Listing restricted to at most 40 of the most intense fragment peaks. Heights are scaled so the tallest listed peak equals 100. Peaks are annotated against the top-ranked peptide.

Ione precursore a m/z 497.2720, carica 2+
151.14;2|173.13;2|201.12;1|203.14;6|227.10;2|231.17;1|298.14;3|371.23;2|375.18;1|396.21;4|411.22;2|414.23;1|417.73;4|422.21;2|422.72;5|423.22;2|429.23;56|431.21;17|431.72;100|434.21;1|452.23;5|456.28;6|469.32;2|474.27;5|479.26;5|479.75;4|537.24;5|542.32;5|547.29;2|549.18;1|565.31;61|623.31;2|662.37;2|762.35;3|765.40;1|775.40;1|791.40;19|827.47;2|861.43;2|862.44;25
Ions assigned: 431.72 is b8(2+) | 565.31 is b5 | 429.23 is y4 | 862.44 is b8 | 791.40 is b7 | 203.14 is y2 | 542.32 is y5 | 452.23 is b4 | 422.72 is b8-H2O(2+) | 396.21 is b7(2+) | 298.14 is int. PEA | 173.13 is int. TV-CO | 423.22 is b8-NH3(2+) | 227.10 is int. PE | 547.29 is b5-H2O | 411.22 is y4-H2O | 434.21 is b4-H2O | 201.12 is int. TV
Best match: NHTVLPEAL
Estimated confidence: near certain
Alternative assignments: none
Modifications: none
Formula: C44H72N12O14
Calculated monoisotopic mass: 992.5291 Da
Backbone bonds with an ion: 4 of 8
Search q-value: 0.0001
Order taken from the database: N1-V4, P6-E7

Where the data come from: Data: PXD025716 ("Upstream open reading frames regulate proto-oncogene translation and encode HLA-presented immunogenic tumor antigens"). Taxon: Homo sapiens. Recorded for this sample: material: CD34-enriched hematopoietic progenitor cells from mobilized blood; clinical group: benign (no hematological malignancy); extract: HLA class I peptides (W6/32 immunoaffinity); method: nano-LC-MS/MS, Orbitrap Fusion Lumos, CID, positive. Digestion enzyme: none used. MS2 fragmentation method: CID.